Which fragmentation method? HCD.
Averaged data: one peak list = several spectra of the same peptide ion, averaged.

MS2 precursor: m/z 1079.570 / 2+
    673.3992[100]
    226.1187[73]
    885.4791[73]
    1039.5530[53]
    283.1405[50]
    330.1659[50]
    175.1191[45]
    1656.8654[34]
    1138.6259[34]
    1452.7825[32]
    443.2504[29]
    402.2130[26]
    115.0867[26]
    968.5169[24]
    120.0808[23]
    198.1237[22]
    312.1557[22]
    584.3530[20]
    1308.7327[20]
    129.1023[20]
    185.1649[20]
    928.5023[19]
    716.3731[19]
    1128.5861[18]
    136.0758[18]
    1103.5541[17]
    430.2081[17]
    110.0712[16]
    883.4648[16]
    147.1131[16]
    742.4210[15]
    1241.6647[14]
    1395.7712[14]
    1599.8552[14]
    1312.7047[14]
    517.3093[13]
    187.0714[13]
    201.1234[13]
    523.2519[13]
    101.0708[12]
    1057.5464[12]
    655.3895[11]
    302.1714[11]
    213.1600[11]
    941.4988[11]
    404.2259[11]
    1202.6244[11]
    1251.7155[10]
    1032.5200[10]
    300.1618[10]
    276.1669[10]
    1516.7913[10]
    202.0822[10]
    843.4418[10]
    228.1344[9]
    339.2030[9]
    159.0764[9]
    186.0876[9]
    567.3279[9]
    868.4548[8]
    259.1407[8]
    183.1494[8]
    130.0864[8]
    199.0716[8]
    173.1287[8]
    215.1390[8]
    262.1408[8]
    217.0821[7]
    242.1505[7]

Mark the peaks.
101.0708 -> imm Q, 120.0808 -> imm F, 175.1191 -> y1, 185.1649 -> a2, 202.0822 -> int. GSG, 213.1600 -> b2, 259.1407 -> y2-NH3, 276.1669 -> y2, 283.1405 -> int. PQG, 339.2030 -> int. LPQ, 404.2259 -> y3, 430.2081 -> int. PQGF, 517.3093 -> y4, 655.3895 -> y6-H2O, 673.3992 -> y6, 843.4418 -> b9, 868.4548 -> y8-NH3, 885.4791 -> y8, 968.5169 -> y9-CH4SO, 1032.5200 -> y9, 1039.5530 -> y10-CH4SO, 1103.5541 -> y10, 1138.6259 -> y11-CH4SO, 1202.6244 -> y11, 1251.7155 -> y12-CH4SO, 1308.7327 -> y13-CH4SO, 1395.7712 -> y14-CH4SO, 1452.7825 -> y15-CH4SO, 1516.7913 -> y15, 1599.8552 -> y16-CH4SO, 1656.8654 -> y17-CH4SO

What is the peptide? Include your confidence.
VLPQGFGSGLVAM[Oxidation]PDGVLQTR
ID confidence: confident, 99%

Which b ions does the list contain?
b2 and b9.

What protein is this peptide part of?
UPF0098 protein YbhB (ybhB, P12994), residues 75 to 95.

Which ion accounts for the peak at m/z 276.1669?
m/z 276.1669 represents y2, namely the last 2 residues (TR), charge 1+.